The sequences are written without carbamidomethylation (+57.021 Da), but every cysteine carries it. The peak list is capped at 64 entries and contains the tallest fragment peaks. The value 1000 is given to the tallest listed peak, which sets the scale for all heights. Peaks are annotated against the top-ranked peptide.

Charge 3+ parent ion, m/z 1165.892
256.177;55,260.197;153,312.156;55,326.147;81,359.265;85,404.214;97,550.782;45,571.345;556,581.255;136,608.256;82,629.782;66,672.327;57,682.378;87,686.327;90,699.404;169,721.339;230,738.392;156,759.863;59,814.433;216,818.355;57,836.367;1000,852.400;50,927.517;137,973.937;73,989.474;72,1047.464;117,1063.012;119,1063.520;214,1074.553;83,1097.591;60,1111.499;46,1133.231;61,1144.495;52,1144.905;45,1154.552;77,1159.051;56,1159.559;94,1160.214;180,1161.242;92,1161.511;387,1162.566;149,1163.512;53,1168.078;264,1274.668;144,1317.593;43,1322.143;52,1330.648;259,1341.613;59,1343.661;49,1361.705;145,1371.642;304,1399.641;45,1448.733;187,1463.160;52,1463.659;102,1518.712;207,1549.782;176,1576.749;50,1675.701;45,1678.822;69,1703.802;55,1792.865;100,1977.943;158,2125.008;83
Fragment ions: 260.197 -> y2 +LK, 359.265 -> y3 +V, 571.345 -> y5 +PD, 699.404 -> y6 +Q, 814.433 -> y7 +D, 927.517 -> y8 +I, 1074.553 -> y9 +M[+15.9949], 1274.668 -> y11 +LS, 1361.705 -> y12 +S, 1448.733 -> y13 +S, 1549.782 -> y14 +T, 1678.822 -> y15 +E, 1792.865 -> y16 +N, 1977.943 -> y18 +GQ, 989.474 -> y18^2, 2125.008 -> y19 +F, 1063.012 -> y19^2, 1168.078 -> y21^2 +PI, 1330.648 -> y24^2 +PNN, 256.177 -> b2 +VR, 608.256 -> b5 +S[+79.9663]GQ, 721.339 -> b6 +L, 836.367 -> b7 +D, 1047.464 -> b9 +PN, 1161.511 -> b10 +N, 581.255 -> b10^2, 629.782 -> b11^2 +P, 1371.642 -> b12 +I, 686.327 -> b12^2, 1518.712 -> b13 +F, 759.863 -> b13^2, 1703.802 -> b15 +GQ, 852.400 -> b15^2, 973.937 -> b17^2 +NE, 1111.499 -> b20^2 +TSS, 1341.613 -> b24^2, 1463.160 -> b26^2 +DQ, 682.378 -> y6-NH3, 1097.591 -> y10-CH4SO, 1159.559 -> y21-NH3^2, 1322.143 -> y24-NH3^2, 738.392 -> b7-H3PO4, 818.355 -> b7-H2O, 1063.520 -> b10-H3PO4, 1162.566 -> b22-H3PO4^2, 1133.231 -> p-H3PO4^3, 1160.214 -> p-NH3^3, 312.156 -> PDV internal, 326.147 -> PNN internal, 1463.659 -> b26^2 13C
Call: VRS[+79.9663]GQLDPNNPIFGQNETSSLSM[+15.9949]IDQPDVLK 99%
Modifications: phosphorylation on S3 and oxidation on M23 | Explained intensity: 90% | Cleavages seen: 22 of 30 | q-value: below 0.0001

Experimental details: Organism of origin: Arabidopsis thaliana. Sample details: strain: Col-0; genotype: wild type; material: shoot; treatment: abscisic acid (ABA); dose: 50 µM; time: 90 min; extract: phosphopeptide enrichment (HAMMOC). For digestion, trypsin was used. The spectra come from Q Exactive, and fragmentation was by HCD.